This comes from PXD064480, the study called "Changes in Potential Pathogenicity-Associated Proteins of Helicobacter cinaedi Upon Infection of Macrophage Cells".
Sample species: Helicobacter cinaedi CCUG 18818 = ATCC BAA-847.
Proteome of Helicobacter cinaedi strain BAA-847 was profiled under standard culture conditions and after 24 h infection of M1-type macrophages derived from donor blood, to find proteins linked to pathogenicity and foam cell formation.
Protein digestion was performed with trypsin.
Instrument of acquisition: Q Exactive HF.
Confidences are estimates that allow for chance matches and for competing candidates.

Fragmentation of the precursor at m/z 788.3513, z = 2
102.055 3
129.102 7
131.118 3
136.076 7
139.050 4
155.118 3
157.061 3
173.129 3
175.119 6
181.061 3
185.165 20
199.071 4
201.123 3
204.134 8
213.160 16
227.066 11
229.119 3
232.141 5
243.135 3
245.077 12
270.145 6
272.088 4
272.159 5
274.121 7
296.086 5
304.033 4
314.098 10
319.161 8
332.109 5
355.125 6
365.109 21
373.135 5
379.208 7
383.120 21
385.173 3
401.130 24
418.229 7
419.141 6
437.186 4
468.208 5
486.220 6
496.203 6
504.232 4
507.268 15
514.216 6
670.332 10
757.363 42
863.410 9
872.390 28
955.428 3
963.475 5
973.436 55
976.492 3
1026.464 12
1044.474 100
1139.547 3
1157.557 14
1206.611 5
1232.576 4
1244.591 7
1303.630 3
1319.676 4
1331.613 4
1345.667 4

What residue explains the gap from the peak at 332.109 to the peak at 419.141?
The gap equals 87.032 and corresponds to serine (S), which has a residue mass of 87.032.

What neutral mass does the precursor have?
It is 1574.688 Da, since (m/z − 1.00728) × 2 gives that value.

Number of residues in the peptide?
Residues: 15.

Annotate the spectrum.
| m/z | ion |
|---|---|
| 1044.474 | y(10)+ |
| 973.436 | y(9)+ |
| 757.363 | y(7)+ |
| 872.390 | y(8)+ |
| 401.130 | b(4)-H2O+ |
| 507.268 | y(5)+ |
| 1157.557 | y(11)+ |
| 1026.464 | y(10)-H2O+ |
| 245.077 | b(2)+ |
| 227.066 | b(2)-H2O+ |
| 314.098 | b(3)-H2O+ |
| 670.332 | y(6)+ |
| 1244.591 | y(12)+ |
| 136.076 | immonium Y |
| 379.208 | y(3)+ |
| 175.119 | y(1)+ |
| 419.141 | b(4)+ |
| 514.216 | b(5)-H2O+ |
| 232.141 | y(2)+ |
| 272.159 | internal-SIA |
| 332.109 | b(3)+ |
| 1331.613 | y(13)+ |
| 201.123 | internal-SI |
| 173.129 | internal-SI-CO |
| 955.428 | y(9)-H2O+ |
| 102.055 | a(1)+ |
| 1139.547 | y(11)-H2O+ |

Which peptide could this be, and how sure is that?
EDSSIATDSYGAFGR, 0.99

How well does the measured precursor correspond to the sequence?
The deviation from the calculated m/z of 788.3497 is +2.0 ppm.